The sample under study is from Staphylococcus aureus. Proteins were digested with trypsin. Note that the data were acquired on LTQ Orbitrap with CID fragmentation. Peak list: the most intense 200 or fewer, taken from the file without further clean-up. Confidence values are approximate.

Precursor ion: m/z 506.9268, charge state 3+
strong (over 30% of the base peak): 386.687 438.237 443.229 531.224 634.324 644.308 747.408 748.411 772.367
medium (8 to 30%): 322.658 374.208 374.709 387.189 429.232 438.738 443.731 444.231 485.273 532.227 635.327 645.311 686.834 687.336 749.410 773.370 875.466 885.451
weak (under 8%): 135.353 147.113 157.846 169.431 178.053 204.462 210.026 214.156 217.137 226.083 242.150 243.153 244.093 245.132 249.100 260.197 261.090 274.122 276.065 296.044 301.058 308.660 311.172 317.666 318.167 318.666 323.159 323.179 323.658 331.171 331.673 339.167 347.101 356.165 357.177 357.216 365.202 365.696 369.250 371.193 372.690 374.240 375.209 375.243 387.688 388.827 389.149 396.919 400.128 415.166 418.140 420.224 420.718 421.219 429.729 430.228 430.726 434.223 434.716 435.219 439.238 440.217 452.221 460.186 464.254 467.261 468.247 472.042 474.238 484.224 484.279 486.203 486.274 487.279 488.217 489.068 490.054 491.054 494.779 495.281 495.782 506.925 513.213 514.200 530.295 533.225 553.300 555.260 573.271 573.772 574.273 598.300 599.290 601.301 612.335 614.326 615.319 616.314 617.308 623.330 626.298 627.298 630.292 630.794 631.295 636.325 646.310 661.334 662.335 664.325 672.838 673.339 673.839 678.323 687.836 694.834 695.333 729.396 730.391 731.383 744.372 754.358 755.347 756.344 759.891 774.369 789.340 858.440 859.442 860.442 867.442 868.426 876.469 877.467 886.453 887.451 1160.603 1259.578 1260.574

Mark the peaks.
147.113	y(1)
260.197	y(2)
374.240	y(3)
634.324	y(5)
317.666	y(5)(2+)
747.408	y(6)
374.208	y(6)(2+)
875.466	y(7)
438.237	y(7)(2+)
494.779	y(8)(2+)
530.295	y(9)(2+)
623.330	y(11)(2+)
274.122	b(2)
389.149	b(3)
460.186	b(4)
531.224	b(5)
644.308	b(6)
772.367	b(7)
885.451	b(8)
1259.578	b(11)
357.216	y(3)-NH3
485.273	y(4)-H2O
616.314	y(5)-H2O
308.660	y(5)-H2O(2+)
729.396	y(6)-H2O
365.202	y(6)-H2O(2+)
365.696	y(6)-NH3(2+)
858.440	y(7)-NH3
429.232	y(7)-H2O(2+)
614.326	y(11)-H2O(2+)
694.834	y(12)-NH3(2+)
513.213	b(5)-H2O
626.298	b(6)-H2O
754.358	b(7)-H2O
755.347	b(7)-NH3
867.442	b(8)-H2O
868.426	b(8)-NH3
744.372	a(7)
506.925	p(3+)
759.891	p(2+)
214.156	int. IQ-CO
217.137	int. LM-CO
226.083	int. EN-H2O
242.150	int. IQ
244.093	int. EN
245.132	int. LM
261.090	int. ME
276.065	int. C[Carbamidomethyl]D
339.167	int. ENI-H2O
347.101	int. C[Carbamidomethyl]DA
357.177	int. ENI
371.193	int. DAAI
418.140	int. C[Carbamidomethyl]DAA
486.274	int. IQLM
488.217	int. LMEN
243.153	int. IQ 13C
318.167	y(5)(2+) 13C
318.666	y(5)(2+) 13C2
374.709	y(6)(2+) 13C
375.209	y(6)(2+) 13C2
375.243	y(3) 13C
429.729	y(7)-H2O(2+) 13C
430.228	y(7)-H2O(2+) 13C2
430.726	y(7)-H2O(2+) 13C3
438.738	y(7)(2+) 13C
439.238	y(7)(2+) 13C2
487.279	int. IQLM 13C
495.281	y(8)(2+) 13C
495.782	y(8)(2+) 13C2
532.227	b(5) 13C
533.225	b(5) 13C2
627.298	b(6)-H2O 13C
635.327	y(5) 13C
636.325	y(5) 13C2
645.311	b(6) 13C
646.310	b(6) 13C2
695.333	y(12)-NH3(2+) 13C
748.411	y(6) 13C
749.410	y(6) 13C2
756.344	b(7)-NH3 13C
773.370	b(7) 13C
774.369	b(7) 13C2
859.442	y(7)-NH3 13C
860.442	y(7)-NH3 13C2
876.469	y(7) 13C
877.467	y(7) 13C2
886.453	b(8) 13C
887.451	b(8) 13C2
1260.574	b(11) 13C

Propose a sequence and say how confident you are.
IC[Carbamidomethyl]DAAIQLMENIK
Chance of being right: 99%

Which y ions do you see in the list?
y1, y2, y3, y5, y6, y7, y8, y9 and y11.

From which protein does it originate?
Pyruvate carboxylase (pycA, A0A0H3JRU9), residues 258 to 270.